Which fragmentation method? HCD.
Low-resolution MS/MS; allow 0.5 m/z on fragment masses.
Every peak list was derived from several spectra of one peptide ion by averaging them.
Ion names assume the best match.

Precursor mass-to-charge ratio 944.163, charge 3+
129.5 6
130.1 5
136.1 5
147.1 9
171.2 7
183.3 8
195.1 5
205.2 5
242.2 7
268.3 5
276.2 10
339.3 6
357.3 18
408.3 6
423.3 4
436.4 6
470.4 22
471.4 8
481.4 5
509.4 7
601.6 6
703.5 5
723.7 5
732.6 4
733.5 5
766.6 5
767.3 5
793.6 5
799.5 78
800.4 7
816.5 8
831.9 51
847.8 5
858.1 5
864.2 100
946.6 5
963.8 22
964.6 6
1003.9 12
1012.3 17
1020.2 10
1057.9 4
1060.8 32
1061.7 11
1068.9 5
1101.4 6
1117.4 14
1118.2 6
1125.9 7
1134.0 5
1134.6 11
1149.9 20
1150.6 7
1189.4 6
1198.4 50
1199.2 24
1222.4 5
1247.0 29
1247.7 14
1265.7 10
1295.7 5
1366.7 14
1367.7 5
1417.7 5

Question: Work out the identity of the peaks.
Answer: 147.1 y(1); 357.3 y(3); 470.4 y(4); 732.6 y(6); 1003.9 y(8); 816.5 y(14)++; 1101.4 y(21)++; 1149.9 y(22)++; 1198.4 y(23)++; 799.5 y(23)+++; 1247.0 y(24)++; 831.9 y(24)+++; 864.2 y(25)+++; 171.2 b(2); 436.4 b(5); 130.1 y(1)-NH3; 1020.2 y(19)-H2O++; 408.3 a(5); 471.4 y(4) 13C

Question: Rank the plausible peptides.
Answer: IGAPPPPSGGLPGTLNSDQARDFDLPLK [confident]

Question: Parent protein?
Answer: Oxygen-evolving enhancer protein 3-1, chloroplastic (PSBQ1, Q41048), residues 76 to 103.